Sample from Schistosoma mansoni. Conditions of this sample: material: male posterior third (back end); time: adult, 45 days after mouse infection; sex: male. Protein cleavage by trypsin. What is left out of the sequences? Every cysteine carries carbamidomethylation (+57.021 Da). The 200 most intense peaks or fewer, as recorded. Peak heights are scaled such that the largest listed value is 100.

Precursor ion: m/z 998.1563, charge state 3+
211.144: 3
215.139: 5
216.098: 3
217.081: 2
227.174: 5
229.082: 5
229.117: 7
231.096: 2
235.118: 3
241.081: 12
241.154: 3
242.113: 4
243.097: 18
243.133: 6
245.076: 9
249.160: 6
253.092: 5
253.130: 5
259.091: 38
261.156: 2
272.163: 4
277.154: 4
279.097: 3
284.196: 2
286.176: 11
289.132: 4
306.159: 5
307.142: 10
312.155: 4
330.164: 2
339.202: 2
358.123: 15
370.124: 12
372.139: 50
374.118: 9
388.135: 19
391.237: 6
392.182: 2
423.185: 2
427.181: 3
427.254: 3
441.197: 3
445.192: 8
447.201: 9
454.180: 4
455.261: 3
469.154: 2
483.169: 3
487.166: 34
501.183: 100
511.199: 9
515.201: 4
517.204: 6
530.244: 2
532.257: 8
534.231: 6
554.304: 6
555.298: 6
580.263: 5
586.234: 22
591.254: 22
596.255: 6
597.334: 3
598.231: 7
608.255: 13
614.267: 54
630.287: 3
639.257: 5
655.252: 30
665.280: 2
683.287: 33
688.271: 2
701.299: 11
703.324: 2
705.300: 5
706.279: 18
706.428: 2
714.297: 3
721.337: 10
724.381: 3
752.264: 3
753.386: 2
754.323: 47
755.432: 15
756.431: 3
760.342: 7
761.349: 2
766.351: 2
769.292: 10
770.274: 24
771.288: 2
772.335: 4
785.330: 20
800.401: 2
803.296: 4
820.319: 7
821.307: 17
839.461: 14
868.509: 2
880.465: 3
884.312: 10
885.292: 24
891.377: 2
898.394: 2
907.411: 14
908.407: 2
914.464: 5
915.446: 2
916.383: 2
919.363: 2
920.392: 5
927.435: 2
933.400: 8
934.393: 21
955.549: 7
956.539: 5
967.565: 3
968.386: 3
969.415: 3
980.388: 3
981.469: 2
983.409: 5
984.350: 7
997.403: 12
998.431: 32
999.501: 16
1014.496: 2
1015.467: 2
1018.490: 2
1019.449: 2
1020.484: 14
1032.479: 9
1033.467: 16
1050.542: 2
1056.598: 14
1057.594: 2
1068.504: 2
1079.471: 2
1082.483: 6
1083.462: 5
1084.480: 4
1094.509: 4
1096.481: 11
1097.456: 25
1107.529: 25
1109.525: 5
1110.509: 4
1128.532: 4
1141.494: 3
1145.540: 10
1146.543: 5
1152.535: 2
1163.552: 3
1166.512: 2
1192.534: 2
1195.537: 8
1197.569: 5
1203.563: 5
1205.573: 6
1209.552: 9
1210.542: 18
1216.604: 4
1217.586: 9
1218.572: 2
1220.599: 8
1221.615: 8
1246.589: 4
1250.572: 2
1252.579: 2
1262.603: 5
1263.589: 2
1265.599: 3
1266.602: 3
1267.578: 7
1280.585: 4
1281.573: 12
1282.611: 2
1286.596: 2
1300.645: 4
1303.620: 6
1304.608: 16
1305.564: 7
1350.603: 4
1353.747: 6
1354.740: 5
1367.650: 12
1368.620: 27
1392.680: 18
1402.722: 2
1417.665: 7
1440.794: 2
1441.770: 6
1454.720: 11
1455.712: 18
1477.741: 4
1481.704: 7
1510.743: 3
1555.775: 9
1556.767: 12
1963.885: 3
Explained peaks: 306.159 y2 +MR, 532.257 y4 +PE, 760.342 y6 +NN, 907.411 y7 +F, 1020.484 y8 +L, 1107.529 y9 +S, 1220.599 y10 +L, 1454.720 y12 +SF, 1555.775 y13 +T, 286.176 b3 +TAI, 915.446 b8, 1300.645 b12, 289.132 y2-NH3, 1203.563 y10-NH3, 761.349 y6 iso1, 908.407 y7 iso1, 1455.712 y12 iso1, 1556.767 y13 iso1
Hits:
1. TAIITYHDIGTNHTSFLSLFNNPEMR [0.90]
Mods: none; Mass error: -2.6 ppm; Bonds covered: 12 of 25; Observed mass: 2991.447 Da; Order taken from the database: T1-I3, I4-D8, I9-N12, S15-F16, P23-E24, M25-R26